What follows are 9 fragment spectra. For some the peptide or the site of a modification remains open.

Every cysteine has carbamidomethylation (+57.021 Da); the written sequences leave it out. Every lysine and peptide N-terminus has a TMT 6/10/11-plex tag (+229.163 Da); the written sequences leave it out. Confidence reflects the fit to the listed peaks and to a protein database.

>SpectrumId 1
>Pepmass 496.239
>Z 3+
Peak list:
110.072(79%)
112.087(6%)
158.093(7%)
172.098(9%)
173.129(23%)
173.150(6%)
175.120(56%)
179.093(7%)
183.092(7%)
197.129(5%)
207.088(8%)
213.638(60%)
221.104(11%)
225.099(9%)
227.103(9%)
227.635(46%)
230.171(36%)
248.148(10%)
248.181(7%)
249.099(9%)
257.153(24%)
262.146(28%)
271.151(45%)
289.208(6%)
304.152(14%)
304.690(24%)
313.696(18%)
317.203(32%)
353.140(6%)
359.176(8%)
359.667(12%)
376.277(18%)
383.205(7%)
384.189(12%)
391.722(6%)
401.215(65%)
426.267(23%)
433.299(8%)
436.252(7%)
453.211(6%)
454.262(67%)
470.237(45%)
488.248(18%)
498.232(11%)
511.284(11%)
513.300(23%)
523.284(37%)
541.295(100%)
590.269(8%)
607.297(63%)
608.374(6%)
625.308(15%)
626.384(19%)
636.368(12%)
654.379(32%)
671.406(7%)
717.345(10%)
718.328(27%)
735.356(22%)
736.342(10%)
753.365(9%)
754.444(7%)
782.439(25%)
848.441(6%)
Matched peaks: imm(H) = 110.07; imm(R-NH3) = 112.09; y1-NH3 = 158.09; y1 = 175.12; internal-HS-H2O = 207.09; internal-HS = 225.10; b2++ = 227.64; cleaved tag = 230.17; b3-H2O++ = 262.15; b3++ = 271.15; a1 = 289.21; b1 = 317.20; a2 = 426.27; b2-H2O = 436.25; b2 = 454.26; a3 = 513.30; b3-H2O = 523.28; b3 = 541.30
ID: SHSYERRS[Phospho]R
How sure: more likely than not, 80%
Close rivals: SHSY[Phospho]ERRSR, less likely, 5%
The fragments leave the site open.
Measured neutral mass: 1485.695 Da

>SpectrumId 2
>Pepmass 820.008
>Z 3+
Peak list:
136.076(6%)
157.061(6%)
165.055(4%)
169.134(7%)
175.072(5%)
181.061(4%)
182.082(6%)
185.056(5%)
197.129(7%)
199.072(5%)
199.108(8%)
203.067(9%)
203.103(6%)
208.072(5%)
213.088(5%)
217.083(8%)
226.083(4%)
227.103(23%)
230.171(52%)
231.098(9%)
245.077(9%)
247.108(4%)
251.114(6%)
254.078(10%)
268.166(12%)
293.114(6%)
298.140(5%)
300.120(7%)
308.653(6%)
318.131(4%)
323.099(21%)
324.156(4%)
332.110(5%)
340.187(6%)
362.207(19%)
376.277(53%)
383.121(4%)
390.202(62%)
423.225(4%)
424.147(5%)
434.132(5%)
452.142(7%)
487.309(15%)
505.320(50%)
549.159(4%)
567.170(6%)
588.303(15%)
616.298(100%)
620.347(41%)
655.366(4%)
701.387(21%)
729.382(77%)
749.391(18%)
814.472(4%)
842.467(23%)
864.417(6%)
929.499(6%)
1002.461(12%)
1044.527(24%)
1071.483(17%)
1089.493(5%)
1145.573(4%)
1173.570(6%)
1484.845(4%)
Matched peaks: internal-SD-CO = 175.07; internal-SD-H2O = 185.06; internal-PE-CO = 199.11; internal-SD = 203.07; internal-DE-CO = 217.08; internal-PE = 227.10; cleaved tag = 230.17; internal-DE = 245.08; internal-SDE = 332.11; internal-PEI = 340.19; a1 = 362.21; y1 = 376.28; b1 = 390.20; y2-H2O = 487.31; y2 = 505.32; a3 = 588.30; b3 = 616.30; y3 = 620.35; a4 = 701.39; b4 = 729.38; y4 = 749.39; a5 = 814.47; b5 = 842.47; y5 = 864.42; b6 = 929.50; b7 = 1044.53; a8 = 1145.57; b8 = 1173.57
ID: CPEILSDES[Phospho]SS[Phospho]DEDEK
How sure: less likely, 35%
Close rivals: CPEILSDESS[Phospho]S[Phospho]DEDEK, less likely, 35%; CPEILSDES[Phospho]S[Phospho]SDEDEK, less likely, 30%
The fragments leave the site open.
Taxon: Mus musculus; Measured neutral mass: 2457.002 Da

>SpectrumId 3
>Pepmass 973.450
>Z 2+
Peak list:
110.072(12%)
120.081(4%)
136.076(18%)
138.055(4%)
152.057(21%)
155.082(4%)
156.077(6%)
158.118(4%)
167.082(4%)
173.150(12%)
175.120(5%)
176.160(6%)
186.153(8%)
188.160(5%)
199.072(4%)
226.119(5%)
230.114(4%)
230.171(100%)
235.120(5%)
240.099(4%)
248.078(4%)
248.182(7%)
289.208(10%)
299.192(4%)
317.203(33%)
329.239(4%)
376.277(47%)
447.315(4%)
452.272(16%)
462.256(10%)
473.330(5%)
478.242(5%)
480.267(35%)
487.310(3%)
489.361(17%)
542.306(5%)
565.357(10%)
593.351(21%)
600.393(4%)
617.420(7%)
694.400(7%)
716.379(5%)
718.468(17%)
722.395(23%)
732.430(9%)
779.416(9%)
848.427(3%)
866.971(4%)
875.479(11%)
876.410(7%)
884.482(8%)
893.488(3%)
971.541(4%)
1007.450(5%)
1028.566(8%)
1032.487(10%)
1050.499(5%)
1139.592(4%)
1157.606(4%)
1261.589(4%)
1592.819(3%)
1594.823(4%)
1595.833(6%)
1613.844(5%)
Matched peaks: imm(Y) = 136.08; internal-TQ = 230.11; cleaved tag = 230.17; a1 = 289.21; b1 = 317.20; y1 = 376.28; a2 = 452.27; b2-H2O = 462.26; b2 = 480.27; y2 = 489.36; a3 = 565.36; b3 = 593.35; y3-NH3 = 600.39; y3 = 617.42; a4 = 694.40; y4 = 718.47; b4 = 722.40; b5 = 779.42
ID: SYLEGS[Phospho]S[Phospho]DTQLK
How sure: highly likely, 90%
Close rivals: none in contention
Calculated mass: 1944.8889 Da; Backbone bonds with an ion: 9 of 11; Taxon: Mus musculus; Measured neutral mass: 1944.885 Da; Residues the ladder does not order: S6-D8

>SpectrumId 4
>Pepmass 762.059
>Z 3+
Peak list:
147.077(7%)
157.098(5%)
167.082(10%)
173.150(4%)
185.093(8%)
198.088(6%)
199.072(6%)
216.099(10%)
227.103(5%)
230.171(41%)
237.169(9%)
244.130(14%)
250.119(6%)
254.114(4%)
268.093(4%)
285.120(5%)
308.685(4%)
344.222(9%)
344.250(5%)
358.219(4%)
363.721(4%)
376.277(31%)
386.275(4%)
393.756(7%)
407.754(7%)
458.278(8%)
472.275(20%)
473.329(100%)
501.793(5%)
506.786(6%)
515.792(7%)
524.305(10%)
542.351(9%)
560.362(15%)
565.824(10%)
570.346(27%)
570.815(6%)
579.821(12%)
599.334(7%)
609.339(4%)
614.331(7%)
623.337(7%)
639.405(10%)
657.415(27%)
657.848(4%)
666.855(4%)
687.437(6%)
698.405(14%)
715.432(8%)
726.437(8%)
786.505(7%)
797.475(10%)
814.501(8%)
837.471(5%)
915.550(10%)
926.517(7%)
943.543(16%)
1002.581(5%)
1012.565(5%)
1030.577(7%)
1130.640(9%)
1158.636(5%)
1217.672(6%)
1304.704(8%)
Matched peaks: internal-PS-CO = 157.10; internal-PS-H2O = 167.08; internal-PS = 185.09; internal-SQ-H2O = 198.09; internal-SQ = 216.10; cleaved tag = 230.17; y2++ = 237.17; b3++ = 308.69; b4++ = 358.22; y5-H3PO4++ = 363.72; y1 = 376.28; b1 = 386.28; b5++ = 407.75; b6++ = 472.28; y2 = 473.33; b7-H2O++ = 506.79; b7++ = 515.79; y3-H2O = 542.35; y3 = 560.36; b8-H2O++ = 570.82; b8++ = 579.82; b3-NH3 = 599.33; b9-H2O++ = 614.33; b9++ = 623.34; y4-H2O = 639.41; y4 = 657.42; b10-H2O++ = 657.85; b10++ = 666.86; a4 = 687.44; b4-NH3 = 698.41; b4 = 715.43; y5-H3PO4 = 726.44; a5 = 786.51; b5-NH3 = 797.48; b5 = 814.50; a6 = 915.55; b6-NH3 = 926.52; b6 = 943.54; a7 = 1002.58; b7-H2O = 1012.57; b7 = 1030.58; a8 = 1130.64; b8 = 1158.64
ID: RETVVESQSSQS[Phospho]PSPK
How sure: highly likely, 90%
Close rivals: none in contention
Calculated mass: 2283.1514 Da; Backbone bonds with an ion: 13 of 15; Measured neutral mass: 2283.155 Da; Residues the ladder does not order: E2-T3, Q11-S12

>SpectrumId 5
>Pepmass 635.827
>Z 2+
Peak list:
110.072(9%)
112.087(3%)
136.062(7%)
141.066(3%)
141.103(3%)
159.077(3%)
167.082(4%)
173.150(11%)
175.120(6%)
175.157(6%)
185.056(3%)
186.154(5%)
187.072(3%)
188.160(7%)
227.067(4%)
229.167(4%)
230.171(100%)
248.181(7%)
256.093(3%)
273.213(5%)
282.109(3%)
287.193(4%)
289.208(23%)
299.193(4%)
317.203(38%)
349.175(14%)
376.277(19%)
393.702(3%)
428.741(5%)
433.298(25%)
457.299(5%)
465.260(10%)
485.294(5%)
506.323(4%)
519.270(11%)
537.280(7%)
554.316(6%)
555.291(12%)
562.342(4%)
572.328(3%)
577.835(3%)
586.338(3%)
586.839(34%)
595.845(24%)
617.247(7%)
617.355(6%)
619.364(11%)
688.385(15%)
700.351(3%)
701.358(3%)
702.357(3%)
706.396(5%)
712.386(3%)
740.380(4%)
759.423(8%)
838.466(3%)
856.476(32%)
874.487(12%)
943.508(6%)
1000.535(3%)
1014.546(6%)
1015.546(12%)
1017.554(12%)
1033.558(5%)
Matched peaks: cleaved tag = 230.17; a1 = 289.21; b1 = 317.20; y1 = 376.28; y7-H3PO4++ = 428.74; y2 = 433.30; a3 = 457.30; b3 = 485.29; b4-H3PO4 = 554.32; y3 = 562.34; prec-H3PO4++ = 586.84; y4 = 619.36; y5-H3PO4 = 688.39; b6-H3PO4 = 740.38; y6-H3PO4 = 759.42; y7-H3PO4 = 856.48
ID: SPAS[Phospho]GEGK
How sure: almost certain, 99%
Close rivals: none in contention
Calculated mass: 1269.6372 Da; Backbone bonds with an ion: 6 of 7; Taxon: Mus musculus; Measured neutral mass: 1269.639 Da; Residues the ladder does not order: P2-A3

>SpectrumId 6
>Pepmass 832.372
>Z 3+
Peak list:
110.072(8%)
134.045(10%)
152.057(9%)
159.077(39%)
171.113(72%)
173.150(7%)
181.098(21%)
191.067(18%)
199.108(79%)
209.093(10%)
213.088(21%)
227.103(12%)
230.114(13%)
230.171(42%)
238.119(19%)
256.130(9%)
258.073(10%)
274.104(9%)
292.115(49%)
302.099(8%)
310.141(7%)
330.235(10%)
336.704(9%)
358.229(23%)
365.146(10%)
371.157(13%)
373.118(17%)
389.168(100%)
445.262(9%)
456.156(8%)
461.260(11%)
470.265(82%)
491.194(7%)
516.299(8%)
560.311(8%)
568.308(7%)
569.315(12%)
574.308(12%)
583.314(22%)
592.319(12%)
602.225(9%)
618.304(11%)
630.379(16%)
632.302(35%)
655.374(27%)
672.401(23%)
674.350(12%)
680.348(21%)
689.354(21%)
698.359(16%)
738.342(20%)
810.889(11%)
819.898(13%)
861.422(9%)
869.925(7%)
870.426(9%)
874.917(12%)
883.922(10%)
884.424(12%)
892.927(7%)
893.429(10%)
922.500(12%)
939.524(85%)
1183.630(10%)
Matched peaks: y1 = 134.05; internal-SA = 159.08; internal-PT-CO = 171.11; internal-PT-H2O = 181.10; y2 = 191.07; internal-PT = 199.11; internal-PE-H2O = 209.09; internal-PD = 213.09; internal-PE = 227.10; internal-TQ = 230.11; cleaved tag = 230.17; internal-PTG-H2O = 238.12; internal-PTG = 256.13; y3-H2O = 274.10; y3 = 292.12; a1 = 330.24; b4++ = 336.70; b1 = 358.23; y4-H2O = 371.16; internal-PDC = 373.12; y4 = 389.17; b2 = 445.26; b7-H3PO4++ = 470.27; b3 = 516.30; b9-H3PO4++ = 583.31; internal-PDCTQ = 602.23; b9++ = 632.30; b4-NH3 = 655.37; b4 = 672.40; b11-H3PO4++ = 689.35; b11++ = 738.34; b13-H3PO4++ = 819.90; b14-H3PO4++ = 883.92; b14-H3PO4++ isotope = 884.42; b7-H3PO4 = 939.52
ID: QSARPST[Phospho]PEPDCTQLEPTGD
How sure: more likely than not, 65%
Close rivals: QSARPS[Phospho]TPEPDCTQLEPTGD, less likely, 30%
The fragments leave the site open.
Taxon: Mus musculus; Measured neutral mass: 2494.094 Da

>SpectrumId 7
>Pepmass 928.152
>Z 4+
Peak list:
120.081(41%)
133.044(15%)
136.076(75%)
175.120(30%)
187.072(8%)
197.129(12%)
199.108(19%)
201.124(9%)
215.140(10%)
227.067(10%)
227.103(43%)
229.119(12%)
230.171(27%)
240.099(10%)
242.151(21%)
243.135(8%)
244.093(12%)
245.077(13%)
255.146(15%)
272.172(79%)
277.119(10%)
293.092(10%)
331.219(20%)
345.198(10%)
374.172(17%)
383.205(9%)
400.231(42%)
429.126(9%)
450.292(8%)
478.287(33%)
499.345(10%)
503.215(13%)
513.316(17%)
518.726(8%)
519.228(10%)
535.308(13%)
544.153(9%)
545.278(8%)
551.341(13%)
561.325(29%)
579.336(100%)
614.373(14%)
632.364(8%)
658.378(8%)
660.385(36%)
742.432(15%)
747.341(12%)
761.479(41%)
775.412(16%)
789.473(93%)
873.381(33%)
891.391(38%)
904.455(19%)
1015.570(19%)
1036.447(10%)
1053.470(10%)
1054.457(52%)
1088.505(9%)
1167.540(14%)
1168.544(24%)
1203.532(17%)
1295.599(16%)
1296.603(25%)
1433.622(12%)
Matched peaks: imm(F) = 120.08; y1 = 175.12; internal-GE = 187.07; internal-TP = 199.11; internal-VT = 201.12; internal-DE-H2O = 227.07; internal-PE = 227.10; internal-EV = 229.12; cleaved tag = 230.17; internal-IQ = 242.15; internal-QD = 244.09; internal-DE = 245.08; y2-NH3 = 255.15; y2 = 272.17; internal-EF = 277.12; b1 = 331.22; internal-PEF = 374.17; y3-NH3 = 383.21; y3 = 400.23; a2 = 450.29; b2 = 478.29; internal-PEFE = 503.22; y4 = 513.32; a3 = 551.34; b3-H2O = 561.33; b3 = 579.34; b4-H2O = 658.38; y5 = 660.39; a5 = 761.48; y6 = 775.41; b5 = 789.47; y7 = 904.46; b7 = 1015.57; y9-H3PO4 = 1088.51; y10-H3PO4 = 1203.53; y12-H3PO4 = 1433.62
ID: TFTPLPEFEQDEDDGEVTEDS[Phospho]DEDFIQPR
How sure: almost certain, 98%
Close rivals: none in contention
Calculated mass: 3708.5719 Da; Backbone bonds with an ion: 12 of 28; Taxon: Mus musculus; Measured neutral mass: 3708.579 Da; Residues the ladder does not order: P4-L5, P6-E7, F8-D22

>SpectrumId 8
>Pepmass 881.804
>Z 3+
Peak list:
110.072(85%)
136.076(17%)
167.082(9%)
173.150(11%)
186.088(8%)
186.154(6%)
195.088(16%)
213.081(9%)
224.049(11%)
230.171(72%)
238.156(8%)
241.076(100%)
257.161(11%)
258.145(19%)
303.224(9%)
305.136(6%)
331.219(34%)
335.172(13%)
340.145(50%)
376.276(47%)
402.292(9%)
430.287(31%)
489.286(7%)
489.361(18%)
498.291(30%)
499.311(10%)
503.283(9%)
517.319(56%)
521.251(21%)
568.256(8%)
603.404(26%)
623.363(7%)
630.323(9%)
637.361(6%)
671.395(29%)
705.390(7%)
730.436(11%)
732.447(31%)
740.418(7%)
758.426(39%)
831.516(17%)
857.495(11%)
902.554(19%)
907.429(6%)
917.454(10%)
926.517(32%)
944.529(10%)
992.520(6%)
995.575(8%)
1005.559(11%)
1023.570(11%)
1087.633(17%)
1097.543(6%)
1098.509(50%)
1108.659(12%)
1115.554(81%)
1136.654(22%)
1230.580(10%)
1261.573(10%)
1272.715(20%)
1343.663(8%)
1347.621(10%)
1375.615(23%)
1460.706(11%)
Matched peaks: imm(H) = 110.07; internal-GQ = 186.09; internal-HG = 195.09; cleaved tag = 230.17; a1 = 303.22; b1 = 331.22; y1 = 376.28; a2 = 402.29; b2 = 430.29; y2 = 489.36; b3-H2O = 499.31; b3 = 517.32; y3 = 603.40; b11-H3PO4++ = 637.36; b5 = 671.40; y11++ = 705.39; a6 = 730.44; y4 = 732.45; b6-H2O = 740.42; b6 = 758.43; y5 = 831.52; b7 = 857.50; y6 = 902.55; b8-H3PO4 = 926.52; b9-H3PO4 = 1023.57; y8 = 1087.63; b10-H3PO4 = 1136.65; y10 = 1272.72
ID: TVSPGSVS[Phospho]PIHGQGQAVENLK
How sure: almost certain, 99%
Close rivals: none in contention
Calculated mass: 2642.3835 Da; Backbone bonds with an ion: 15 of 20; Taxon: Mus musculus; Measured neutral mass: 2642.390 Da; Residues the ladder does not order: P4-G5, S8-I10, G12-Q13, G14-Q15

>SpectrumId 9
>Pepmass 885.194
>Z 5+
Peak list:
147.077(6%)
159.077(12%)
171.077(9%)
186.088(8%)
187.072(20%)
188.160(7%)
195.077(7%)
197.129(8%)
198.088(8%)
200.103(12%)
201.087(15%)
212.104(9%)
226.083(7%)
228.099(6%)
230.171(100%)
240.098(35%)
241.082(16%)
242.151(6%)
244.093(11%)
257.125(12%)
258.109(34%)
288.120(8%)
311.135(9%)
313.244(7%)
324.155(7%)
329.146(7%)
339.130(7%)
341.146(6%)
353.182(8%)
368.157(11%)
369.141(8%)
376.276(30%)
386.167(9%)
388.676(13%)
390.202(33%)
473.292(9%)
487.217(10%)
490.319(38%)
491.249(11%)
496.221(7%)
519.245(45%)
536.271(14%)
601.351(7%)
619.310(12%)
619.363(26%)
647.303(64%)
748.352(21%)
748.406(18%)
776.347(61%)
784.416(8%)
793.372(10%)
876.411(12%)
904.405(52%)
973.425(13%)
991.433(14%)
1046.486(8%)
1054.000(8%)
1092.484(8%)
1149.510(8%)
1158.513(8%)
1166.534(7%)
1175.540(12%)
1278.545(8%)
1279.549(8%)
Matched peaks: none
ID: no reliable match
Measured neutral mass: 4420.934 Da

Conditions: Derived from Mus musculus.